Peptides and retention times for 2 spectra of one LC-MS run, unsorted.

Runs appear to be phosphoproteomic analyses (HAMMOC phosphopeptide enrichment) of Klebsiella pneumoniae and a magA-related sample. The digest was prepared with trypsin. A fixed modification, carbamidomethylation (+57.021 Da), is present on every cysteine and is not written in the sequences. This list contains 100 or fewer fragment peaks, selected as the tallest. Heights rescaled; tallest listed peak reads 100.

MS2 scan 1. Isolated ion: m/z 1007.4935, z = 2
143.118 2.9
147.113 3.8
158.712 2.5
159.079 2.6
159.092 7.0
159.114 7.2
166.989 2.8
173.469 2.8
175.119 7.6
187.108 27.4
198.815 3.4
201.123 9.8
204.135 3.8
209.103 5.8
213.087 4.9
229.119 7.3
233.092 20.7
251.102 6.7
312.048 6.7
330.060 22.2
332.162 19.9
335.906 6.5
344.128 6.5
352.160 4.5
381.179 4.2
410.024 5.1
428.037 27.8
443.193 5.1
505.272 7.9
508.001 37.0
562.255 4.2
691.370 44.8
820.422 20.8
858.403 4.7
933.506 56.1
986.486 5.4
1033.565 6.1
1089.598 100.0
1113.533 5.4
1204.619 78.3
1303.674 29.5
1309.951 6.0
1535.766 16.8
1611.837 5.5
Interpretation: YSVETMVDGVIESVTQTR - 99%
Fragment matches: 175.12 [y1] | 505.27 [y4] | 691.37 [y6] | 820.42 [y7] | 933.51 [y8] | 1089.60 [y10] | 1204.62 [y11] | 1303.67 [y12] | 1535.77 [y14] | 251.10 [b2] | 233.09 [b2-H2O] | 332.16 [b3-H2O] | 562.26 [b5-H2O] | 159.11 [internal-SV-CO] | 187.11 [internal-SV] | 201.12 [internal-VT] | 229.12 [internal-VE]
Retention time: 81.4 min

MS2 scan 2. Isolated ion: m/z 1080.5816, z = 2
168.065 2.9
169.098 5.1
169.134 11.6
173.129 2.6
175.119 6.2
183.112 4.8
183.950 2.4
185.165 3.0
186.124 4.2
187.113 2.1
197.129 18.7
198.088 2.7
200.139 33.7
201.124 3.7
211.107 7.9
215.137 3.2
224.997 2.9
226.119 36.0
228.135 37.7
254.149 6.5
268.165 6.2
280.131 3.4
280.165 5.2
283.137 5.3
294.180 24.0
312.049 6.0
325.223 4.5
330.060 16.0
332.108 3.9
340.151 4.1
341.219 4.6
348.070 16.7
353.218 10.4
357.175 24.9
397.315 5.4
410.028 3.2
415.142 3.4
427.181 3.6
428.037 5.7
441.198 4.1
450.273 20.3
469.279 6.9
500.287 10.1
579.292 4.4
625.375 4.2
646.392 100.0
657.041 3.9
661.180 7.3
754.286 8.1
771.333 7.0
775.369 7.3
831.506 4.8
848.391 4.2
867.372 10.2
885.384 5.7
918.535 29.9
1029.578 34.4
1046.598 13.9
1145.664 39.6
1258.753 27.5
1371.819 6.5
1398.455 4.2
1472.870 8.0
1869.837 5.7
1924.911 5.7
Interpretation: NLESDETLLVQSGKPVGVFK - 99%
Fragment matches: 294.18 [y2] | 450.27 [y4] | 646.39 [y6] | 831.51 [y8] | 918.54 [y9] | 1046.60 [y10] | 1145.66 [y11] | 1258.75 [y12] | 1371.82 [y13] | 1472.87 [y14] | 228.14 [b2] | 357.18 [b3] | 1029.58 [y10-NH3] | 211.11 [b2-NH3] | 340.15 [b3-NH3] | 427.18 [b4-NH3] | 885.38 [b8-NH3] | 200.14 [a2] | 169.13 [internal-PV-CO] | 186.12 [internal-GK] | 197.13 [internal-PV] | 215.14 [internal-TL] | 254.15 [internal-PVG] | 325.22 [internal-KPV] | 332.11 [internal-ESD] | 341.22 [internal-LVQ] | 353.22 [internal-PVGV] | 500.29 [internal-PVGVF]
Retention time: 57.1 min